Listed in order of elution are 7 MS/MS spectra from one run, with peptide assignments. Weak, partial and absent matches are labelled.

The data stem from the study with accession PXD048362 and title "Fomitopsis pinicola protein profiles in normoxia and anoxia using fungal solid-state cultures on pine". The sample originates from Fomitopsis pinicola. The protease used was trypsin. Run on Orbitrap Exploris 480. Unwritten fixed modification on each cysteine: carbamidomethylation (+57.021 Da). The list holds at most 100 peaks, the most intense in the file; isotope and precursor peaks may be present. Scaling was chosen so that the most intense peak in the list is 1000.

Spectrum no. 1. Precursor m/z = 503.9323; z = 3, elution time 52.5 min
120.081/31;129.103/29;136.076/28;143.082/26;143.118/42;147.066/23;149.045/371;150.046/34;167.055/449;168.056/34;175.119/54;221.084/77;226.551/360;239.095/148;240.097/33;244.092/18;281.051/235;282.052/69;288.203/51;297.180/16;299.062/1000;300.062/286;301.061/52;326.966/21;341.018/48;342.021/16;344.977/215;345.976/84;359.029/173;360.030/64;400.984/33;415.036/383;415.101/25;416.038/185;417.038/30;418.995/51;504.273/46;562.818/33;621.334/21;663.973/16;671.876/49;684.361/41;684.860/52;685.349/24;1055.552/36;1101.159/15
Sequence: AAGADIAAFEYVRR - 0.90
Backbone bonds with an ion: 4 of 13 | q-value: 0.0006 | Order taken from the database: G3-D5, I6-E10, Y11-R13
What each peak is: [(120.081, "imm F"), (136.076, "imm Y"), (143.082, "b2"), (175.119, "y1"), (297.180, "y4 2+"), (562.818, "y9 2+"), (684.361, "y12 2+"), (684.860, "y12 2+ isotope")]

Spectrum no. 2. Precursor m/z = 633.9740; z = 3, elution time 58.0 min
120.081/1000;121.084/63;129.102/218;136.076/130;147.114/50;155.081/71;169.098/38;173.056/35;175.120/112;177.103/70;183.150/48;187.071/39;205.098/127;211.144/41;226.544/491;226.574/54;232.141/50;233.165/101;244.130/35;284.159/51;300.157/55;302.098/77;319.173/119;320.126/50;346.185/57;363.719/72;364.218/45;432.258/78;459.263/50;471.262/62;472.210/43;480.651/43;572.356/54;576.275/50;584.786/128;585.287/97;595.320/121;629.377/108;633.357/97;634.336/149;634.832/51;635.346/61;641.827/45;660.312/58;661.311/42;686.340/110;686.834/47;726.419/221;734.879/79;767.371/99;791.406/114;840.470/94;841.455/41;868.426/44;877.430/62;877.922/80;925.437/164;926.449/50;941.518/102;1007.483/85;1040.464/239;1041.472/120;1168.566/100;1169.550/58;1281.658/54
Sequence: FGDGELLKDGTGDYISGR - 0.99
Backbone bonds with an ion: 13 of 17 | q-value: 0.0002 | Order taken from the database: F1-G2, G4-L6, G12-D13
What each peak is: [(120.081, "imm F"), (121.084, "imm F isotope"), (136.076, "imm Y"), (173.056, "GD internal"), (175.120, "y1"), (177.103, "a2"), (187.071, "GE internal"), (205.098, "b2"), (232.141, "y2"), (244.130, "KD internal"), (300.157, "GEL internal"), (302.098, "DGE internal"), (319.173, "y3"), (320.126, "b3"), (432.258, "y4"), (576.275, "y11-NH3 2+"), (584.786, "y11 2+"), (585.287, "y11 2+ isotope"), (595.320, "y5"), (767.371, "y7"), (868.426, "y8"), (925.437, "y9"), (1040.464, "y10"), (1041.472, "y10 isotope"), (1168.566, "y11"), (1281.658, "y12")]

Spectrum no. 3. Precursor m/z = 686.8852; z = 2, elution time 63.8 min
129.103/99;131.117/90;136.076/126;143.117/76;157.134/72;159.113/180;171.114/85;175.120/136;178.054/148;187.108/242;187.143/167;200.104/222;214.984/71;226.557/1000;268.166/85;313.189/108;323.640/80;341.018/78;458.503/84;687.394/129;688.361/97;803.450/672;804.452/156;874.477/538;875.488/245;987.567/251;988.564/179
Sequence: SVAQIAPSVMTLR - 0.90
Backbone bonds with an ion: 5 of 12 | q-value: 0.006 | Order taken from the database: S1-V2, A3-Q4, P7-L12
What each peak is: [(143.117, "VA-CO internal"), (159.113, "a2"), (171.114, "VA internal"), (175.120, "y1"), (187.108, "b2"), (200.104, "AQ internal"), (313.189, "AQI internal"), (803.450, "y7"), (804.452, "y7 isotope"), (874.477, "y8"), (875.488, "y8 isotope"), (987.567, "y9"), (988.564, "y9 isotope")]

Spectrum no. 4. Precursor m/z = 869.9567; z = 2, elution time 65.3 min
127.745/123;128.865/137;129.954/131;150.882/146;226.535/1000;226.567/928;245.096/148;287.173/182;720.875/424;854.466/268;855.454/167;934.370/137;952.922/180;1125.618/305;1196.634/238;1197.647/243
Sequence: VAAGPM(ox)AGTLSGLTTFTK - 0.60
What each peak is: [(720.875, "y14 2+"), (854.466, "y8"), (1125.618, "y11"), (1196.634, "y12"), (1197.647, "y12 isotope")]

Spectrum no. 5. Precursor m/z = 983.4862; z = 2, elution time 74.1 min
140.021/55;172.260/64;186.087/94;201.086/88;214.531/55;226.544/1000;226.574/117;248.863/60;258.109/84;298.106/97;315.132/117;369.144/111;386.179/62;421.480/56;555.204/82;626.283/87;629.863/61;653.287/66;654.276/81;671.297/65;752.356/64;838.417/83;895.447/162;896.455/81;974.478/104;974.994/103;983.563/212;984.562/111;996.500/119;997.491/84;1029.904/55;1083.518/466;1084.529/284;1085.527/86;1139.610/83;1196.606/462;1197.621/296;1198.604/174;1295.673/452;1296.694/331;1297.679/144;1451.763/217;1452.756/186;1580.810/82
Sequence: QGEAEGVVISTGPNTFFGR - 0.99
Backbone bonds with an ion: 10 of 18 | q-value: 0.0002 | Order taken from the database: Q1-G2, G6-V7, P13-R19
What each peak is: [(186.087, "b2"), (201.086, "EA internal"), (258.109, "GEA internal"), (298.106, "b3-NH3"), (315.132, "b3"), (369.144, "b4-NH3"), (555.204, "b6-NH3"), (653.287, "b7-H2O"), (654.276, "b7-NH3"), (671.297, "b7"), (752.356, "b8-H2O"), (838.417, "y7"), (895.447, "y8"), (896.455, "y8 isotope"), (974.478, "p-H2O 2+"), (996.500, "y9"), (1083.518, "y10"), (1084.529, "y10 isotope"), (1085.527, "y10 2nd isotope"), (1196.606, "y11"), (1295.673, "y12"), (1451.763, "y14"), (1452.756, "y14 isotope"), (1580.810, "y15")]

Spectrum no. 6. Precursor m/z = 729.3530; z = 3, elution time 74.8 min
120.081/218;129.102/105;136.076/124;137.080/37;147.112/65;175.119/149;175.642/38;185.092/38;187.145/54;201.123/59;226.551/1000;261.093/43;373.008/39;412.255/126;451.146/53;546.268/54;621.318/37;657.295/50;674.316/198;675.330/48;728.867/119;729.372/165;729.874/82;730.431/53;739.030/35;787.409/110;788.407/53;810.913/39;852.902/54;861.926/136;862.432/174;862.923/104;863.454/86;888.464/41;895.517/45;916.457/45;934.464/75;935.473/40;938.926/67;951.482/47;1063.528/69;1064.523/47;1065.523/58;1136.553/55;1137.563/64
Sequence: TKDYLLMEEEFIQNQER - 0.90
Backbone bonds with an ion: 7 of 16 | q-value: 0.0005 | Order taken from the database: T1-L5, L6-E9, N14-E16
What each peak is: [(120.081, "imm F"), (136.076, "imm Y"), (137.080, "imm Y isotope"), (175.119, "y1"), (546.268, "y4"), (621.318, "b5"), (657.295, "y5-NH3"), (674.316, "y5"), (787.409, "y6"), (788.407, "y6 isotope"), (916.457, "y7-H2O"), (934.464, "y7"), (935.473, "y7 isotope"), (1063.528, "y8"), (1064.523, "y8 isotope"), (1065.523, "y8 2nd isotope")]

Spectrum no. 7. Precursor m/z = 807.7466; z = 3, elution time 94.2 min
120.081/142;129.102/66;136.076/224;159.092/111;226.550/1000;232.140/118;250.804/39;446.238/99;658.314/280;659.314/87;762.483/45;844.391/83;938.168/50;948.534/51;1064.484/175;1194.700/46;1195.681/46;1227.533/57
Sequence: KPLNPVLGEVFYGYWPDVDGR - 0.90
Backbone bonds with an ion: 8 of 20 | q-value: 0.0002 | Order taken from the database: K1-L7, G8-E9, V10-F11, G13-Y14, P16-D17, V18-D19, G20-R21
What each peak is: [(120.081, "imm F"), (136.076, "imm Y"), (159.092, "imm W"), (232.140, "y2"), (446.238, "y4"), (658.314, "y6"), (659.314, "y6 isotope"), (762.483, "b7"), (844.391, "y7"), (948.534, "b9"), (1064.484, "y9"), (1194.700, "b11"), (1227.533, "y10")]